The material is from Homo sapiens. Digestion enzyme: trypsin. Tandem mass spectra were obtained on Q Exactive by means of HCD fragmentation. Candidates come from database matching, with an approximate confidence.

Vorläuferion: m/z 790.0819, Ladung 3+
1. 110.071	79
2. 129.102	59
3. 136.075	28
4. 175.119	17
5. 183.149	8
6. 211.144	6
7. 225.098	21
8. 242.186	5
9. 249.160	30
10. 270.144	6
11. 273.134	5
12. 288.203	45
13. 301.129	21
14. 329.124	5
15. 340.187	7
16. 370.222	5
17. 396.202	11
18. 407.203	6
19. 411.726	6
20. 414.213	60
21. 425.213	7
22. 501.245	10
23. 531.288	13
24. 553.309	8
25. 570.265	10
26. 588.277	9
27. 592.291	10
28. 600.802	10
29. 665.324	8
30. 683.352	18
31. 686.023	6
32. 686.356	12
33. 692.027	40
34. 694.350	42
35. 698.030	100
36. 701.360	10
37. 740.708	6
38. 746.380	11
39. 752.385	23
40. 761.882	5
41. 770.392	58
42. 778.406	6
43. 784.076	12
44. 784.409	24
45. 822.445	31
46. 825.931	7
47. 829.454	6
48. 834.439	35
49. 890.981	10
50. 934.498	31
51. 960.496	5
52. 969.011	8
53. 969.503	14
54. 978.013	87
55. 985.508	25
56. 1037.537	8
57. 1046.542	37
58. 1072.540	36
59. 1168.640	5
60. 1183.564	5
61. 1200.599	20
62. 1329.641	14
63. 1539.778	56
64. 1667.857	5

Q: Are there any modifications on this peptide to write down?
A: No.

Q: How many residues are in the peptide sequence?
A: 19 residues long.

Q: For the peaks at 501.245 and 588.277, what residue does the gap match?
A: The peaks are 87.032 apart, matching serine (S) with residue mass 87.032.

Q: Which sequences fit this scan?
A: {"IYHSSIKPLEQSYKYNELR": "99%"}

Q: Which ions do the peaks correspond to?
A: 110.071 imm(H), 136.075 imm(Y), 175.119 y1, 183.149 internal PL-CO, 211.144 internal PL, 225.098 internal HS, 242.186 internal IK, 249.160 a2, 273.134 internal YH-CO, 288.203 y2, 301.129 internal YH, 340.187 internal PLE, 396.202 b3-H2O, 411.726 y6^2, 414.213 b3, 425.213 internal HSSI, 501.245 b4, 531.288 y4, 570.265 b5-H2O, 588.277 b5, 592.291 y9-NH3^2, 600.802 y9^2, 665.324 y10^2, 683.352 b6-H2O, 694.350 y5, 698.030 y17^3, 701.360 b6, 752.385 y18^3, 761.882 y12-NH3^2, 770.392 y12^2, 784.076 parent-H2O^3, 784.409 parent-NH3^3, 822.445 y6, 825.931 y13-NH3^2, 829.454 b7, 834.439 y13^2, 890.981 y14^2, 934.498 y15^2, 969.011 y16-H2O^2, 969.503 y16-NH3^2, 978.013 y16^2, 985.508 y7, 1037.537 y17-H2O^2, 1046.542 y17^2, 1072.540 y8, 1168.640 b10, 1183.564 y9-NH3, 1200.599 y9, 1329.641 y10, 1539.778 y12